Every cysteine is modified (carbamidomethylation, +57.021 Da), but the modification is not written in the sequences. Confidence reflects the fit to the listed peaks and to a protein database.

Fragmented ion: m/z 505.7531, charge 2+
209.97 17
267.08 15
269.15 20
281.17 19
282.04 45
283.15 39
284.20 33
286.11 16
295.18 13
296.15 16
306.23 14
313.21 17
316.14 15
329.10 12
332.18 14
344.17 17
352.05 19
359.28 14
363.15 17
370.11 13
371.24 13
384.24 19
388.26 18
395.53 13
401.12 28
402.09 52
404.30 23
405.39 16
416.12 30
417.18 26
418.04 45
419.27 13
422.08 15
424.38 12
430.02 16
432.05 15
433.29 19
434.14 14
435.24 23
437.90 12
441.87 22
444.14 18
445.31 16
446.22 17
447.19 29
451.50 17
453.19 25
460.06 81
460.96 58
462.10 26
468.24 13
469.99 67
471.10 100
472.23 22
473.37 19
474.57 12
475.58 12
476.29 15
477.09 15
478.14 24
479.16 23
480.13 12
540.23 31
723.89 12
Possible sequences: {"NALQLSFAM(ox)": "likely, 75%"}
Precursor neutral mass: 1009.492 Da
Fragment assignments:
281.17  b3-H2O
384.24  y3
471.10  y4
472.23  y4 M+1
540.23  b5

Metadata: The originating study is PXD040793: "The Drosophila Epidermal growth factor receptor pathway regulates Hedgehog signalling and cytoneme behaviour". The sample was obtained from Drosophila melanogaster. Recorded for this sample: material: whole larvae; genotype: act-Gal4, Gal80ts > UAS-RFP; treatment: RFP-Trap pull-down of RFP alone (control); time: 18 h transgene expression; extract: RFP-Trap immunoprecipitate. For digestion, trypsin was used. Acquired on LTQ Orbitrap Velos with CID. Fragment masses are of low resolution, good to about 0.5 m/z.